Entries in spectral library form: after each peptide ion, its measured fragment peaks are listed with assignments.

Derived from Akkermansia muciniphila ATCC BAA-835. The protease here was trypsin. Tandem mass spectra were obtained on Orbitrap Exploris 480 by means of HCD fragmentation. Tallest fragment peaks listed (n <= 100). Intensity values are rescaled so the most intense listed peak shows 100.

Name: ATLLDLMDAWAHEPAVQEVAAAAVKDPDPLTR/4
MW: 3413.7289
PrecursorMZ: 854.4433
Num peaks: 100
101.0709 34 imm. Q
102.0555 12 imm. E
110.0717 16 imm. H
120.0807 25
129.1022 52
130.0869 13
136.0757 26
145.0974 22 a(2)
147.1130 26
155.0823 14 b(2)-H2O
173.0919 21 b(2)
175.1198 13 y(1)
183.1503 14
185.1295 15
187.1453 18
199.1815 19
200.1039 16
201.1242 12
211.1454 12
215.1402 13
216.0989 12
240.1361 12
260.1967 27
268.1656 85 b(3)-H2O
276.1035 19
286.1775 20 b(3)
342.2057 18 int LLD
373.2832 15
471.2587 13 y(8)++
486.3014 100 y(4)
496.2785 13 b(5)-H2O
619.2460 17
687.3497 13
698.3832 64 y(6)
707.3522 12
741.4355 24
743.4752 22
787.3206 23
788.3219 23
797.3671 13
813.4103 26 y(7)
826.5444 24
836.4478 14
837.4478 14
848.4490 16
874.5056 34
886.4016 49
886.7628 20
887.1362 12
887.4030 50
898.4813 12
904.4638 19
909.5238 12
910.5247 13
930.1417 21 y(26)+++
930.4600 32
941.5087 27 y(8)
950.5276 13
954.5199 13
965.5112 13 y(19)-H2O++
967.8206 24 y(27)+++
968.5107 18
969.5278 12
974.5270 37 y(19)++
987.5859 23
988.5980 35
999.4856 26
1001.4685 22
1006.1781 44 y(28)+++
1011.5357 16
1020.5596 12
1021.5597 13
1038.5610 14
1039.5394 24
1040.5807 15 y(9)
1041.5802 15 y(9) M+1
1043.8843 34
1050.5684 13
1058.6205 21
1059.6392 32
1060.6105 31
1064.2190 12
1068.5509 13
1070.5383 15
1071.5542 16
1077.6029 19
1081.9037 18
1100.9668 39
1107.5884 23 y(21)++
1108.0621 21 b(21)-H2O++
1111.6261 18 y(10)
1143.1150 13 y(22)++
1143.6035 23
1187.6791 15
1260.7349 13
1274.7332 18
1275.7139 20
1324.7412 13 y(13)
1361.7583 16
1362.7793 15
Confidence: 0.99

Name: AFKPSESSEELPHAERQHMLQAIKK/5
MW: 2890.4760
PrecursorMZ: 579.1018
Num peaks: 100
102.0550 11 imm. E
110.0712 13 imm. H
120.0806 29 imm. F
129.1021 87 y(1)-H2O
130.0865 8 y(1)-NH3
136.0756 21
147.1124 15 y(1)
157.1334 43
185.1281 13
191.1177 26 a(2)
215.1402 7
218.1500 12
219.1136 9 b(2)
240.1346 9
273.6658 8
276.1713 9
283.1440 47
311.1385 24
329.1837 8
380.1592 18
398.1659 13
400.8872 8
433.2395 82
447.2314 8
479.2272 12
498.2691 23
498.5164 27
504.2523 19 b(14)+++
519.5412 23
519.7891 30
522.8225 9
531.2873 8 b(5)
532.2980 22
546.3259 22
562.9807 36 y(14)+++
570.7738 10
571.8254 8
572.3036 11
575.7106 12
586.8297 10
591.2849 48
600.6752 10 y(15)+++
600.8273 26
625.6769 12
626.3371 10
637.0779 9
637.3260 19
640.3481 8
643.6887 14 y(16)+++
650.3295 10
658.0191 9
658.3604 13
658.6808 8
660.3492 23
660.8597 8
662.3210 79
664.0228 28
664.8476 13
665.0970 8
669.1074 23
669.3502 28
669.5997 17
672.8640 8
673.1111 11
673.3604 11
677.3486 8
680.6995 11
686.7020 21 y(17)+++
692.3839 12
700.3539 11
702.0497 9
705.8751 8
706.1237 7
715.7146 24 y(18)+++
717.3896 37
718.3763 22
718.8641 7
726.9073 8 y(12)++
727.4034 9 y(12)++ M+1
738.7264 9
739.3868 8
744.7247 25 y(19)+++
761.3937 22
766.9221 10
771.4026 22
776.7440 9
782.4155 17
788.4246 42
811.4178 9
843.0945 8
843.4385 15
843.7599 9
843.9503 47
844.4645 37
848.4217 100
849.1069 22 y(22)+++
900.5029 8 y(15)++
943.5952 8
965.0321 9 y(16)++
995.5021 9
Confidence: 0.99

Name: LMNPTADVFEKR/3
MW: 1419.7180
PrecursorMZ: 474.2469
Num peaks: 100
102.0550 3 imm. E
104.0529 14 imm. M
120.0806 7 imm. F
124.1122 4
129.1024 5
145.0974 3 int TA-CO
157.1339 2
169.1334 86
171.1129 14 int PT-CO
173.0923 3 int TA
175.1183 15 y(1)
181.0978 5 int PT-H2O
184.1092 5 int NP-CO
195.0766 6
197.1282 2
199.1068 10 int PT
199.1810 2
201.0686 3
212.1026 12 int NP
215.1402 3
217.1367 71 a(2)
217.1637 2
228.1056 2
229.0643 4
245.1313 23 b(2)
246.0901 12 int MN
252.1341 5 int PTA-H2O
262.1381 3
270.1110 2
270.1446 5 int PTA
279.0984 2
280.1312 2
288.1193 3 int TAD
295.1393 4 int NPT-H2O
296.1232 3
303.2138 18 y(2)
313.1505 3 int NPT
327.1660 3
339.6990 6 y(5)++
343.7011 2
354.8572 6 y(9)+++
359.1743 6 b(3)
366.1767 3
367.5171 12
369.1845 4
381.5212 13
385.1729 12 int PTAD
397.2147 6 y(6)++
432.2560 10 y(3)
432.7312 9 y(7)++
433.2386 3
443.7385 3
446.2380 9
449.2684 3
456.2361 3
467.9513 8
482.2732 4
483.2566 20 y(8)++
484.2392 3 int PTADV
488.2441 7
505.8092 5
510.5852 5
522.7789 5 y(9)-H2O++
523.2726 4 y(9)-NH3++
531.6774 3
531.7817 100 y(9)++
531.8866 3
541.3284 6
543.3090 4
550.7751 10
554.2759 3
561.3356 2
567.3668 3
571.2870 4
579.3245 28 y(4)
579.7937 6 y(10)-H2O++
580.3031 17
580.7912 6
588.8032 20 y(10)++
594.2885 3
595.3562 8
597.8687 3
607.8254 2
634.3619 2
645.8110 2 y(11)-NH3++
654.3171 3 y(11)++
678.3918 23 y(5)
701.3404 2
708.4377 3
709.8517 7
774.3881 5
776.4060 2
793.4197 37 y(6)
847.4391 2
864.4567 51 y(7)
947.4876 4 y(8)-H2O
965.5056 40 y(8)
975.4878 6
1045.5178 2
1062.5531 16 y(9)
Confidence: 0.99

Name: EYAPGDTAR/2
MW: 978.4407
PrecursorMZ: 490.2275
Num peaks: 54
102.0548 2 a(1)
110.0712 9
129.1020 4
136.0756 5 imm. Y
141.1020 2 int AP-CO
155.0820 2 int PG
158.0920 1 y(1)-NH3
169.0968 1 int AP
175.1189 7 y(1)
186.1238 2
195.0882 1
209.1397 3
214.1191 1
220.0965 1
235.1168 2
237.1347 2
246.1557 1 y(2)
247.1076 14
265.1179 40 a(2)
270.1073 3 int PGD
275.1021 9 b(2)-H2O
293.1129 17 b(2)
308.6558 69 y(6)++
318.1433 2
341.1943 1
344.1746 4 y(7)++
345.6888 1
346.1400 2 b(3)-H2O
347.2035 14 y(3)
364.1512 1 b(3)
371.1559 1 int PGDT
409.1843 2
442.1910 1 int PGDTA
445.2213 1
458.7369 4
462.2291 6 y(4)
477.2542 1
507.2642 1
519.2513 32 y(5)
522.2708 1
555.2885 2
556.2759 1
565.2952 1
590.3039 1
598.2951 1 y(6)-H2O
599.2761 4 y(6)-NH3
608.3130 2
616.3045 100 y(6)
637.3096 1
670.3187 1 y(7)-NH3
680.3370 1
687.3409 29 y(7)
749.3719 2
850.4077 2 y(8)
Confidence: 0.99

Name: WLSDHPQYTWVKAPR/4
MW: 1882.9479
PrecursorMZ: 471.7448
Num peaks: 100
102.0557 7
104.0536 8
110.0713 34 imm. H
115.0865 34
120.0807 67
129.0665 8
129.1021 55
130.0652 22
130.0856 13
132.0806 31
136.0756 42 imm. Y
143.0814 21
143.1179 8
147.0594 8
147.1126 21
157.1334 29
159.0917 100 imm. W
170.0599 78
173.1295 7
175.1186 12 y(1)
176.1070 18
183.1488 17
185.1285 15
187.0881 7
193.0972 66
200.1412 17
204.0814 7
211.1440 12
221.0941 21
221.1301 31
226.1193 16
228.1365 8
231.1143 8
236.1553 12 y(4)++
249.1233 15
255.1487 24 y(2)-NH3
260.1961 12
272.1737 34 y(2)
278.1529 12
340.1267 11 int SDH
343.2079 40 y(3)
361.2474 8
373.7055 10
389.1850 12 int PQY
407.1958 11
415.8965 38 y(10)+++
425.2196 8
432.2843 8
441.2465 17
453.2152 8
461.5814 13 y(11)+++
461.9148 17 y(11)+++ M+1
463.2412 7
467.4870 28 prec-NH3++++
467.7380 25 prec-NH3++++ M+1
499.9302 8 y(12)+++
506.2655 14
510.7862 11 y(8)++
516.8192 10
522.9318 9
524.6307 10
528.9348 36 y(13)+++
529.6094 8
543.6385 18
554.3301 12
566.3094 12 y(9)-NH3++
566.6301 45 y(14)+++
567.3066 37
567.6496 26
570.3730 36 y(5)
574.8193 9 y(9)++
584.2840 10
585.3063 7
594.2648 11
595.3483 28
615.4241 10
623.3416 63 y(10)++
653.3306 29
685.3536 13
685.8673 7
694.4131 58
699.4171 32
712.3885 8
720.8868 8
724.3707 60
731.3586 22
741.9107 7
746.4052 45
756.4524 19 y(6)
786.4443 26
795.4606 35
796.4742 7
806.4432 9
814.9525 78
843.5274 14
850.4686 10
857.5197 9
942.4545 7
1020.5657 13 y(8)
1128.5317 7
Confidence: 0.99

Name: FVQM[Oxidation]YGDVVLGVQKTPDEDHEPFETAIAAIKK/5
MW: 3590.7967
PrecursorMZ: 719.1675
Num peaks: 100
101.0709 26 imm. Q
102.0549 14 imm. E
104.0166 22
104.0530 15 imm. M
110.0713 24 imm. H
120.0807 69 imm. F
129.1021 100 y(1)-H2O
136.0756 36 imm. Y
141.0659 18
147.0586 29
147.1126 22 y(1)
175.1184 18
218.0958 44
219.1491 64 a(2)
246.0908 51
247.1430 24 b(2)
248.0864 16
275.1716 20
275.2088 15 y(2)
282.1796 17
375.1340 63
375.2015 26 b(3)
377.1341 29
417.2500 15
438.2360 28
445.2454 25
459.3277 30 y(4)
522.2238 15
530.3656 77 y(5)
573.3024 42
591.3148 15
594.8526 25 y(11)++
635.2723 30
636.2849 21
643.4519 45 y(6)
650.8874 18
657.3741 14
675.3200 19
678.3196 14
687.4134 31
701.4019 22
702.3784 13
710.2924 13
710.8064 14
713.4028 21
713.7142 17
715.3616 13
728.8356 21
729.3273 16
766.3250 17
767.3214 31
768.3133 34
769.3170 35
772.4427 13
778.3699 32
801.0744 16
805.3959 22
808.7532 41 y(22)+++
815.5416 16 y(8)
815.9540 42
830.4694 14
832.9188 21 b(15)-NH3++
846.4528 44 y(23)+++
846.7700 57
854.4309 13
857.3405 26 b(7)
858.3635 14
863.4208 23
863.9338 18
865.5015 18
879.4796 22 y(24)+++
879.8034 27
880.4847 25
912.0116 22
913.4112 18
914.3845 38
915.3878 52
916.3962 57
927.9424 20
954.4614 14
955.9874 20 y(17)++
956.4280 42 b(8)
970.1935 22
970.4902 18
1006.5080 21 y(18)++
1014.0677 29
1024.5322 21
1055.4972 15 b(9)
1061.4612 34
1062.4606 46
1063.4619 70
1070.5433 13 y(19)++
1071.0315 14
1188.7061 36 y(11)
1189.7402 21
1190.4688 26
1191.4998 41
1192.5044 93
1263.5465 20
1317.5663 13
Confidence: 0.99